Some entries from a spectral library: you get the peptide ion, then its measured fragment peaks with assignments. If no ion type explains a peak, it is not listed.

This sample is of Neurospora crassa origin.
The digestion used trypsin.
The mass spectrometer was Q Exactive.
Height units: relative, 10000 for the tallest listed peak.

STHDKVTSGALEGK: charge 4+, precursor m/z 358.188
102.06 (I=1434) = imm. E
110.07 (I=1942) = imm. H
129.10 (I=10000) = y1-H2O
130.09 (I=3125) = y1-NH3
145.06 (I=873) = int SG
147.11 (I=2402) = y1
158.09 (I=454) = y3-H2O++
161.09 (I=1344) = a2
171.08 (I=431) = b2-H2O
186.12 (I=1216) = y2-H2O
189.09 (I=959) = b2
204.13 (I=4590) = y2
223.63 (I=718) = y4++
253.09 (I=758) = int HD
315.17 (I=5430) = y3-H2O
325.67 (I=368) = b6-H2O++
326.15 (I=391) = b3
333.18 (I=1554) = y3
441.17 (I=703) = b4
446.26 (I=738) = y4
569.27 (I=348) = b5
ID confidence: 99%

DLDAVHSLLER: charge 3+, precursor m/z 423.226
110.07 (I=5854) = imm. H
159.08 (I=882) = int DA-CO
175.12 (I=3523) = y1
187.07 (I=1282) = int DA
201.12 (I=10000) = a2
225.10 (I=921) = int HS
229.12 (I=880) = b2
237.14 (I=684) = int VH
368.71 (I=1411) = y6-H2O++
377.71 (I=2527) = y6++
417.25 (I=719) = y3
530.33 (I=1064) = y4
617.36 (I=5044) = y5
754.42 (I=2673) = y6
ID confidence: 99%

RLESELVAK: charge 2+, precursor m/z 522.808
101.11 (I=402) = imm. K
102.06 (I=724) = imm. E
112.09 (I=947) = imm. R-NH3
129.10 (I=10000) = y1-H2O
130.09 (I=3716) = y1-NH3
147.11 (I=5313) = y1
171.11 (I=675) = int VA
200.14 (I=911) = y2-H2O
201.12 (I=1074) = y2-NH3
218.15 (I=3838) = y2
598.29 (I=817) = b5-NH3
615.31 (I=5389) = b5
700.40 (I=1389) = a6
728.40 (I=6893) = b6
799.47 (I=3542) = a7
827.46 (I=2692) = b7
870.51 (I=1651) = a8
898.49 (I=993) = b8
ID confidence: 99%

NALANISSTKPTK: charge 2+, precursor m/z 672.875
129.10 (I=10000) = y1-H2O
130.09 (I=1797) = y1-NH3
147.11 (I=2881) = y1
157.13 (I=1498) = int AL-CO
158.09 (I=7194) = a2
185.13 (I=1848) = int AL
186.09 (I=7175) = b2
200.14 (I=1253) = int NI-CO
228.13 (I=1395) = int NI
230.15 (I=1427) = y2-H2O
281.16 (I=1790) = b3-H2O
282.14 (I=2369) = b3-NH3
299.17 (I=8087) = b3
345.21 (I=3530) = y3
661.39 (I=795) = y6
748.42 (I=4665) = y7
861.50 (I=1370) = y8
975.54 (I=2095) = y9
1046.58 (I=2588) = y10
1159.67 (I=711) = y11
ID confidence: 99%